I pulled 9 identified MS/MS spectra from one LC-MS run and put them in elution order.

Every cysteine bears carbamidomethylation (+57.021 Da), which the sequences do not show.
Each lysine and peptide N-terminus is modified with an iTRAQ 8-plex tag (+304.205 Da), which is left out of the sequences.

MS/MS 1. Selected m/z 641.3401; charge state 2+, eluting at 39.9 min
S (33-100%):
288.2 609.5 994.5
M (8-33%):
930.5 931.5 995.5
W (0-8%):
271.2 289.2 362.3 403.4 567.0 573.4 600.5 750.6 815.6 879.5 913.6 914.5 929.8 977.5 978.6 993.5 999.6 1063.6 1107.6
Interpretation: GM(ox)QLEDLR (prob. 99%)
Modified residues: oxidation on M2
Precursor error: -3.5 ppm
Bond coverage: 5 of 7
Order not shown by the fragments: M2-L4
Matched peaks: y2 (288.2), y3 (403.4), b1 (362.3), b4 (750.6), b5 (879.5), b6 (994.5), b7 (1107.6), y2-17 (271.2), b6-17 (977.5), a3 (609.5), b6-17 13C (978.6), b6 13C (995.5)

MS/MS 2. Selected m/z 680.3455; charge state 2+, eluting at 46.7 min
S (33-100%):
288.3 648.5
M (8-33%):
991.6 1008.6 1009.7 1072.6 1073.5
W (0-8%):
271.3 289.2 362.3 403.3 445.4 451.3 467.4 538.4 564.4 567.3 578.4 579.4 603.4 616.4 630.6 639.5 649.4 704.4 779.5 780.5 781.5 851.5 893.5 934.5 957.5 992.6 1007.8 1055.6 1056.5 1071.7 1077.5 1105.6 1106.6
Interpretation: GM(ox)FTAEDLR (prob. 99%)
Modified residues: oxidation on M2
Precursor error: -3.1 ppm
Bond coverage: 5 of 8
Order not shown by the fragments: T4-E6, L8-R9
Matched peaks: y2 (288.3), y3 (403.3), y6 (704.4), y7 (851.5), b1 (362.3), b6 (957.5), b7 (1072.6), b7-17 (1055.6), b7-17 13C (1056.5), b7 13C (1073.5)

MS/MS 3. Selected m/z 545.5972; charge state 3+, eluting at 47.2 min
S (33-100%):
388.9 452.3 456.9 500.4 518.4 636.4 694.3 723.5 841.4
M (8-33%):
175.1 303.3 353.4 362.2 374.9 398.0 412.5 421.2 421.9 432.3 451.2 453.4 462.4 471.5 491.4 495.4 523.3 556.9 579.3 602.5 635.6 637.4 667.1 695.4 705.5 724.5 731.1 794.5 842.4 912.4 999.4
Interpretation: FALSAM(ox)DM(ox)EQR (prob. 99%)
Modified residues: oxidation on M6 and oxidation on M8
Precursor error: -3.0 ppm
Bond coverage: 10 of 10
Order not shown by the fragments: none
Matched peaks: y1 (175.1), y2 (303.3), y3 (432.3), y4 (579.3), y5 (694.3), y6 (841.4), y6^2 (421.2), y7 (912.4), y7^2 (456.9), y8 (999.4), y8^2 (500.4), y9^2 (556.9), b1 (452.3), b2 (523.3), b3 (636.4), b4 (723.5), b5 (794.5), b5^2 (398.0), b6^2 (471.5), b8^2 (602.5), b9^2 (667.1), b10^2 (731.1), y8-18^2 (491.4), b4-18 (705.5), b5-18^2 (388.9), b6-18^2 (462.4), a2 (495.4), b1 13C (453.4), b3 13C (637.4), y5 13C (695.4), b4 13C (724.5), y6 13C (842.4)

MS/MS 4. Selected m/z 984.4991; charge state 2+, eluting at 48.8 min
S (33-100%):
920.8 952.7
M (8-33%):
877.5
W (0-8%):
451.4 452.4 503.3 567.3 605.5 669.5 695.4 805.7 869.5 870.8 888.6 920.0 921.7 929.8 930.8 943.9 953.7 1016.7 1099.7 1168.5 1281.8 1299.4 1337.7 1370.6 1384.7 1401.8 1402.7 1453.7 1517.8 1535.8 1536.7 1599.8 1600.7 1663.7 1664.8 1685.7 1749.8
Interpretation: M(ox)DQQEFSIAM(ox)K (prob. 99%)
Modified residues: oxidation on M1 and oxidation on M10
Precursor error: -5.9 ppm
Bond coverage: 7 of 10
Order not shown by the fragments: M1-D2, Q4-E5, S7-I8
Matched peaks: y1 (451.4), y3 (669.5), y5 (869.5), y6 (1016.7), y9 (1401.8), b2 (567.3), b3 (695.4), b5 (952.7), b6 (1099.7), b9 (1370.6), b10 (1517.8), y9-17 (1384.7), b7-18 (1168.5), b8-18 (1281.8), b5 13C (953.7), y9 13C (1402.7)

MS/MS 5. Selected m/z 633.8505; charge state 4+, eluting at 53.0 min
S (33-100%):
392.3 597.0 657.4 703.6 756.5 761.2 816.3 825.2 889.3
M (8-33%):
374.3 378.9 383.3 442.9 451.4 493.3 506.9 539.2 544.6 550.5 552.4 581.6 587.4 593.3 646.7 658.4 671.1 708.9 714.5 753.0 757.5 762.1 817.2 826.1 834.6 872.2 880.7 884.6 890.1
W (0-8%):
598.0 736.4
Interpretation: SPPAVQQDNVDEDLIRK (prob. 99%)
Modified residues: only the fixed ones
Precursor error: -3.0 ppm
Bond coverage: 9 of 16
Order not shown by the fragments: P2-A4, D11-R16
Matched peaks: y1 (451.4), y7^2 (597.0), y8^2 (646.7), y9^2 (703.6), y10^2 (761.2), y11^2 (825.2), y11^3 (550.5), y12^2 (889.3), y12^3 (593.3), b1 (392.3), b4 (657.4), b5 (756.5), b6 (884.6), b10^2 (671.1), b4 13C (658.4), b5 13C (757.5)

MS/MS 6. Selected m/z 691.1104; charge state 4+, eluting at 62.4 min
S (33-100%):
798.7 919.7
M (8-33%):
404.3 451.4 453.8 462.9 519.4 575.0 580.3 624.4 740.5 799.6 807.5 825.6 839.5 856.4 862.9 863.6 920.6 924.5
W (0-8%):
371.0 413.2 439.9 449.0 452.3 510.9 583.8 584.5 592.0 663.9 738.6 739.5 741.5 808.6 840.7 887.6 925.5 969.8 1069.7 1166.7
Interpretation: M(ox)TANSVLEPGSSEVSLVCEK (prob. 99%)
Modified residues: oxidation on M1
Precursor error: -0.4 ppm
Bond coverage: 9 of 19
Order not shown by the fragments: M1-A3, N4-S5, P9-L16
Matched peaks: y1 (451.4), y2 (580.3), y3 (740.5), y3^2 (371.0), y4 (839.5), y12^2 (798.7), y13^2 (862.9), y14^2 (919.7), y17^2 (1069.7), b3 (624.4), b5 (825.6), b6 (924.5), b6^2 (462.9), b7^2 (519.4), b8 (1166.7), b5-18 (807.5), y3 13C (741.5), b5-18 13C (808.6), y4 13C (840.7), b6 13C (925.5)

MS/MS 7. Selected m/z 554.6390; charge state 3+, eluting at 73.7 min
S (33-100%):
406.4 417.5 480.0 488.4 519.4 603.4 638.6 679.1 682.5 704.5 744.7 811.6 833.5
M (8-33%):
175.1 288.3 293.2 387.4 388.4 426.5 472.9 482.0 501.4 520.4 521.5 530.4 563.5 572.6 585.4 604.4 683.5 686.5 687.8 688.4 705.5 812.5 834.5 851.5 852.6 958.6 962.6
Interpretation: TIYEFTDTVIR (prob. 99%)
Modified residues: only the fixed ones
Precursor error: -1.6 ppm
Bond coverage: 10 of 10
Order not shown by the fragments: none
Matched peaks: y1 (175.1), y2 (288.3), y3 (387.4), y4 (488.4), y5 (603.4), y6 (704.5), y7 (851.5), y7^2 (426.5), y9^2 (572.6), b1 (406.4), b2 (519.4), b3 (682.5), b4 (811.6), b5 (958.6), b5^2 (480.0), b6^2 (530.4), b8^2 (638.6), b9^2 (687.8), b10^2 (744.7), y5-18^2 (293.2), y6-18 (686.5), y8-18 (962.6), y8-18^2 (482.0), y9-18^2 (563.5), b2-18 (501.4), b9-18^2 (679.1), b2 13C (520.4), y5 13C (604.4), b3 13C (683.5), y6 13C (705.5), b4 13C (812.5), y7 13C (852.6)

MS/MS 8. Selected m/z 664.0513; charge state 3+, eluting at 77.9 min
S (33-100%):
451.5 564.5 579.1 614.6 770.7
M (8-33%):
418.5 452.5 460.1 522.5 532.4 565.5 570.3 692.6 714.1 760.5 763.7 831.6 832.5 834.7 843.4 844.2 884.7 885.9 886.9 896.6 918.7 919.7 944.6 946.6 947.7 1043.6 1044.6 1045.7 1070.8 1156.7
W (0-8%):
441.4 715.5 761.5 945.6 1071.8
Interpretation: ELYADFIAAQIK (prob. 99%)
Modified residues: only the fixed ones
Precursor error: -3.8 ppm
Bond coverage: 7 of 11
Order not shown by the fragments: E1-D5
Matched peaks: y1 (451.5), y2 (564.5), y3 (692.6), y4 (763.7), y5 (834.7), b5 (896.6), b6 (1043.6), b6^2 (522.5), b7 (1156.7), b7^2 (579.1), b8^2 (614.6), b11^2 (770.7), y1 13C (452.5), y2 13C (565.5), b6 13C (1044.6)

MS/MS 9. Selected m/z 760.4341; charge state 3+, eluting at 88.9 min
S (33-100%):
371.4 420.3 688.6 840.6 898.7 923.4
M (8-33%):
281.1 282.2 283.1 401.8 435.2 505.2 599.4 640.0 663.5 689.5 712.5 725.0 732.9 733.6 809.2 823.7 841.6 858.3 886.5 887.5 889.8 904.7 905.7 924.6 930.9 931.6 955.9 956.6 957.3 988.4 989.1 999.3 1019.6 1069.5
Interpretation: DLLRTPLFDQIIDM(ox)LR (prob. 90%)
Modified residues: oxidation on M14
Precursor error: +6.3 ppm
Bond coverage: 6 of 15
Order not shown by the fragments: L2-R4, T5-F8, Q10-I11, I12-D13, M14-R16
Matched peaks: y3 (435.2), y5 (663.5), y7 (904.7), y8 (1019.6), y15^2 (930.9), b1 (420.3), b4^2 (401.8), b9^2 (688.6), b11^2 (809.2), b13^2 (923.4), y7-17 (887.5), y7 13C (905.7)

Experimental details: The sample under study is from Rattus rattus. Proteolytic enzyme: trypsin. Spectra from LTQ Orbitrap Velos, fragmentation method CID. MS2 resolution: low (0.5 m/z tolerance).